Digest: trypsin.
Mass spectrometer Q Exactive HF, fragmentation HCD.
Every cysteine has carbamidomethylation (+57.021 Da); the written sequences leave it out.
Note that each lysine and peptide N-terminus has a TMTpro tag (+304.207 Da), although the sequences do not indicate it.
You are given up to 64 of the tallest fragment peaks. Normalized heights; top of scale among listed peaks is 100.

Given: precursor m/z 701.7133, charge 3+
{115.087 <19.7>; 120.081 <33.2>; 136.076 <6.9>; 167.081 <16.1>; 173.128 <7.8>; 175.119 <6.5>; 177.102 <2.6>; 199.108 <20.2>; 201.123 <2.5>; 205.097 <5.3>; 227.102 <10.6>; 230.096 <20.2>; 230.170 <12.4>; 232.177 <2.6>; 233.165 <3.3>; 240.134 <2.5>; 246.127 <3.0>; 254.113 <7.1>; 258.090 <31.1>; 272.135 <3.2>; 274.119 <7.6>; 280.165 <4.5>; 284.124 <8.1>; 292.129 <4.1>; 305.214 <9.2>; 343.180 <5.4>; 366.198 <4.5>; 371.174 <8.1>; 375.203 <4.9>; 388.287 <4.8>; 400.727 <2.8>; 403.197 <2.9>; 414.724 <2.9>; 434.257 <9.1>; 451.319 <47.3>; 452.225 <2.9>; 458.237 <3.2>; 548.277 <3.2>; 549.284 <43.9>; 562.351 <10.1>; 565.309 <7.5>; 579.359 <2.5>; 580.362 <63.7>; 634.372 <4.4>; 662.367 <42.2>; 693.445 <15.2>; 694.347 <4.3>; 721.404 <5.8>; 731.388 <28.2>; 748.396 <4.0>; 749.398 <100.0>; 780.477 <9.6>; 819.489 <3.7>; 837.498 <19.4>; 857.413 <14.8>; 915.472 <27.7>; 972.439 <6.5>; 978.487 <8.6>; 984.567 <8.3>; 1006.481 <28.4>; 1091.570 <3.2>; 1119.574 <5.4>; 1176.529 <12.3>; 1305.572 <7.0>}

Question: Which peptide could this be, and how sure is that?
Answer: EDISPCIFGSIEK
Posterior probability: 0.99

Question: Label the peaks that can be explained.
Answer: y1 +K 451.319, y2 +E 580.362, y3 +I 693.445, y4 +S 780.477, y5 +G 837.498, y6 +F 984.567, b1 +E 434.257, b2 +D 549.284, b3 +I 662.367, b4 +S 749.398, b6 +PC 1006.481, b7 +I 1119.574, y2-H2O 562.351, y5-H2O 819.489, b4-H2O 731.388, a3 634.372, a4 721.404, a6 978.487, a7 1091.570, int. IS-CO 173.128, int. FG-CO 177.102, int. IS 201.123, int. FG 205.097, int. PC-CO 230.096, int. PC 258.090, int. FGS-H2O 274.119, int. FGS 292.129, int. PCI 371.174, Imm-F 120.081, intact tag 305.214

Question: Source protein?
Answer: UDP-D-apiose/UDP-D-xylose synthase 1 (AXS1, Q9ZUY6), residues 168 to 180; number of other genes with the same peptide: 3.

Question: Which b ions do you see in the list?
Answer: b1, b2, b3, b4, b6 and b7.